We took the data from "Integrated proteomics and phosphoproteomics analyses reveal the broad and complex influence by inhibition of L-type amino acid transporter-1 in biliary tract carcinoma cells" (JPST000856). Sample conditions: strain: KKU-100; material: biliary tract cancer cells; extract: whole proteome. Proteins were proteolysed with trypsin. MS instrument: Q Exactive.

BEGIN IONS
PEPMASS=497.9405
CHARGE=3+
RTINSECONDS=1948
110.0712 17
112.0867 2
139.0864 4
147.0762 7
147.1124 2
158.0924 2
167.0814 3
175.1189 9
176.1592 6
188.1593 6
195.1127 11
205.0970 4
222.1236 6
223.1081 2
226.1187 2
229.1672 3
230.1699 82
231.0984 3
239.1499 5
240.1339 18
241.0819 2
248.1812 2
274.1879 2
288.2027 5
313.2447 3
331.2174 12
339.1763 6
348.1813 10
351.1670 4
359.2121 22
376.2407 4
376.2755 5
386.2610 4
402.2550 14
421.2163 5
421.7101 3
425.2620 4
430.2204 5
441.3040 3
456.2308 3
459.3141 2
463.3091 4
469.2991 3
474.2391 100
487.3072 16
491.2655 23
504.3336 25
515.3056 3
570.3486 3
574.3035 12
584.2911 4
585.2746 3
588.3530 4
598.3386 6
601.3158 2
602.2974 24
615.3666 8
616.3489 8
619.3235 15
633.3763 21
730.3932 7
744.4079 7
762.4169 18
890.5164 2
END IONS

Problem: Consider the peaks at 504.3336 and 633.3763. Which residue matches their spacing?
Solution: Gap 129.0427: glutamate (E), residue mass 129.0426.

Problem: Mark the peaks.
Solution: 147.0762 -> y1; 230.1699 -> tag ion; 421.2163 -> b5-18^2+; 421.7101 -> b5-17^2+; 430.2204 -> b5^2+; 487.3072 -> y2-17; 504.3336 -> y2; 615.3666 -> y3-18; 616.3489 -> y3-17; 633.3763 -> y3; 730.3932 -> b4; 744.4079 -> y4-18; 762.4169 -> y4

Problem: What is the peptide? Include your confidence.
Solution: EDQK[TMT6plex]EEK[TMT6plex]Q (prob. 0.95)

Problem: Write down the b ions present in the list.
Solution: b4 and b5.

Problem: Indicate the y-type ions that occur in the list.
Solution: y1, y2, y3 and y4.

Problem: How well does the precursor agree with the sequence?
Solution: Theoretical m/z 497.9400; mass error +1.0 ppm.